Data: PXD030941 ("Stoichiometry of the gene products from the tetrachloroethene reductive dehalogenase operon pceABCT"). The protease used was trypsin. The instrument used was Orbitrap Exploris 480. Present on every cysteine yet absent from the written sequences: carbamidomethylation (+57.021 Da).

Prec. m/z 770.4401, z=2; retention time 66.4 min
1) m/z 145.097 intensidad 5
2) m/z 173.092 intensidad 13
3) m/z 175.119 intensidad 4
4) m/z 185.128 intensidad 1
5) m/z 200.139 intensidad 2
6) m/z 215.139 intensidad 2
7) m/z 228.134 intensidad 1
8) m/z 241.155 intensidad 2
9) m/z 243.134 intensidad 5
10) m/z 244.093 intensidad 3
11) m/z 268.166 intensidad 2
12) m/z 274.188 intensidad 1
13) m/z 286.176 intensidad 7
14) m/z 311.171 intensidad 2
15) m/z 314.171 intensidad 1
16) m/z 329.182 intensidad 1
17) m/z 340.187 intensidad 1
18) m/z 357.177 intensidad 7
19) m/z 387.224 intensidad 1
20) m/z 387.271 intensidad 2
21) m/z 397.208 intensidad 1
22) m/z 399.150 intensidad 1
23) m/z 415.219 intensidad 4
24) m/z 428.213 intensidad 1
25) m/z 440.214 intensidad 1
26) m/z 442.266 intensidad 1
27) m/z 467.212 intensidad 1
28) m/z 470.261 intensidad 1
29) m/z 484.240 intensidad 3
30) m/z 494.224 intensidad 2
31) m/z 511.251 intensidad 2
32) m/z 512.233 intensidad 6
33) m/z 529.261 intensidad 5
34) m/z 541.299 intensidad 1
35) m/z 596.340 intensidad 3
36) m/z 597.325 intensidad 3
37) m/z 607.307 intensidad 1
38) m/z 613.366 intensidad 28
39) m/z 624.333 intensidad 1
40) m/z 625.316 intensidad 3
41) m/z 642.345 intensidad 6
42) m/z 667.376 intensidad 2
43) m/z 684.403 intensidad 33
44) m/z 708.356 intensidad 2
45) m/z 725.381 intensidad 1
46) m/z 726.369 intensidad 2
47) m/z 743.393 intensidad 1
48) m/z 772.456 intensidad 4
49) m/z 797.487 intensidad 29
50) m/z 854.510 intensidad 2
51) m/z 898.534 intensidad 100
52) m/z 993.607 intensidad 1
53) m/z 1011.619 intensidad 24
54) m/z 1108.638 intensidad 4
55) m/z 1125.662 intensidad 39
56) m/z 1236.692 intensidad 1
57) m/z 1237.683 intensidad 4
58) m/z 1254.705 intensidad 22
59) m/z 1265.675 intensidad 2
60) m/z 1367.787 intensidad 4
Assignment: TALENITLAPEIVR
Probability correct: 0.99
Modified residues: none; Formula: C68H118N18O22; Calculated mass: 1538.8668 Da; Precursor error: -0.8 ppm; Cleavages seen: 11 of 13; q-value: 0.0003
Interpreted peaks: {"y8": 898.53, "y10": 1125.66, "y6": 684.40, "y7": 797.49, "y5": 613.37, "y9": 1011.62, "y11": 1254.71, "b2": 173.09, "b3": 286.18, "internal LEN": 357.18, "b5-NH3": 512.23, "b6": 642.35, "b5": 529.26, "internal LE": 243.13, "a2": 145.10, "y11-NH3": 1237.68, "y12": 1367.79, "b4": 415.22, "y1": 175.12, "y10-NH3": 1108.64, "y5-NH3": 596.34, "b6-NH3": 625.32, "internal EN": 244.09, "b5-H2O": 511.25, "y3": 387.27, "internal IT": 215.14, "y6-NH3": 667.38, "internal NIT-H2O": 311.17, "b7-NH3": 726.37, "internal NI-CO": 200.14, "b3-H2O": 268.17, "a4": 387.22, "y9-H2O": 993.61, "y11-H2O": 1236.69, "b6-H2O": 624.33, "b4-H2O": 397.21, "internal NIT": 329.18, "b7": 743.39, "internal NITL": 442.27, "internal NI": 228.13, "internal PEI": 340.19, "internal ALEN": 428.21, "y2": 274.19, "internal ALE": 314.17, "internal LENI": 470.26, "b7-H2O": 725.38, "internal AL": 185.13}